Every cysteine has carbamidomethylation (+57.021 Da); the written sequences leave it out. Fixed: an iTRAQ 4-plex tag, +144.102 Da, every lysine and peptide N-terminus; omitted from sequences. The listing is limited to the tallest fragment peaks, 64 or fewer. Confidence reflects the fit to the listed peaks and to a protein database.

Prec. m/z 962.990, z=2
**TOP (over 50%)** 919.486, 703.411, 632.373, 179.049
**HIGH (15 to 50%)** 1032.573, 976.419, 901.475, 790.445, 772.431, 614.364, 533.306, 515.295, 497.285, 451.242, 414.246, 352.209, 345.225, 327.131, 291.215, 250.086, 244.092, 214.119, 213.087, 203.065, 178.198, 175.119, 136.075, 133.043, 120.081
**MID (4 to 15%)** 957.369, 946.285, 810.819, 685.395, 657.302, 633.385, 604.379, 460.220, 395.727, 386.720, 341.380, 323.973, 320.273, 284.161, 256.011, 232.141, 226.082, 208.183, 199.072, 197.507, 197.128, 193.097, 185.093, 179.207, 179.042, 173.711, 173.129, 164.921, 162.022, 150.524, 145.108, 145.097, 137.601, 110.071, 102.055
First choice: SLSTVASELVNETVTAC (secure)
Modified residues: only the fixed ones | Formula: C77[13C]3H137N20[15N]O31S | Bonds covered: 10 of 16 | Protein match: A-kinase anchor protein 3 (Akap3, O88987) | Taxon: Mus musculus | Neutral mass: 1923.965 Da | Termini: one end was not made by the enzyme | Stretches of unproven order: S3-T4, V10-T15
Fragment ions: 102.055 = E immonium | 133.043 = C(cam) immonium | 145.108 = cleaved tag | 179.049 = y1 | 214.119 = internal-VN | 226.082 = internal-NE-H2O | 232.141 = b1 | 244.092 = internal-NE | 250.086 = y2 | 345.225 = b2 | 414.246 = b3-H2O | 515.295 = b4-H2O | 533.306 = b4 | 604.379 = a5 | 614.364 = b5-H2O | 632.373 = b5 | 685.395 = b6-H2O | 703.411 = b6 | 772.431 = b7-H2O | 790.445 = b7 | 901.475 = b8-H2O | 919.486 = b8 | 1032.573 = b9

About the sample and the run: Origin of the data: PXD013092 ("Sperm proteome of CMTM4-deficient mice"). Sample origin: Mus musculus. The protein sample was treated with trypsin for digestion. The instrument used was Q Exactive.